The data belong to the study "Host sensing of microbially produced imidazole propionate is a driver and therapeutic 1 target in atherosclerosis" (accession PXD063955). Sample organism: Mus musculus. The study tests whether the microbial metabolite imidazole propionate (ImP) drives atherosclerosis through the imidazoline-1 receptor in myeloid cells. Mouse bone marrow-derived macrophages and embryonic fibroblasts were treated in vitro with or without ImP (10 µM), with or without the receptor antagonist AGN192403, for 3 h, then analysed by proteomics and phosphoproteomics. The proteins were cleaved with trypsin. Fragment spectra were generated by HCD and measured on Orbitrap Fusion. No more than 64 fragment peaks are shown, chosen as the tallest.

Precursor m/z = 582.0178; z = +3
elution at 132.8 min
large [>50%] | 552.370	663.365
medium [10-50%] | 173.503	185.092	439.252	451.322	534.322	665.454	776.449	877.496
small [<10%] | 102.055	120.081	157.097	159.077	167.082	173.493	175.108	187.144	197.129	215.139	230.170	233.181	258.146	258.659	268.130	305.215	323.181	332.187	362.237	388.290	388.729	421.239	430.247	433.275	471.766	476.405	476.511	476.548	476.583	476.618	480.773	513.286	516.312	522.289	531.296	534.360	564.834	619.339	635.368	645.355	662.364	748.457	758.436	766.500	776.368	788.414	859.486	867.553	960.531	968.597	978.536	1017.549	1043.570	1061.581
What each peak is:
m/z 451.322: y1
m/z 552.370: y2
m/z 665.454: y3
m/z 766.500: y4
m/z 867.553: y5
m/z 968.597: y6
m/z 362.237: b1
m/z 433.275: b2
m/z 534.322: b3
m/z 663.365: b4
m/z 776.449: b5
m/z 877.496: b6
m/z 534.360: y2-H2O
m/z 516.312: b3-H2O
m/z 645.355: b4-H2O
m/z 758.436: b5-H2O
m/z 859.486: b6-H2O
m/z 960.531: b7-H2O
m/z 1061.581: b8-H2O
m/z 635.368: a4
m/z 748.457: a5
m/z 187.144: int. IT-CO
m/z 197.129: int. IT-H2O
m/z 215.139: int. IT
m/z 102.055: Imm-E
m/z 305.215: intact tag
Proposed sequence: [+304.2071]-GATEITTTITK[+304.2071] (99%)
Formula: C64[13C]14H136N14[15N]4O25
Cleavages seen: 10 of 10
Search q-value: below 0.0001
Order not shown by the fragments: none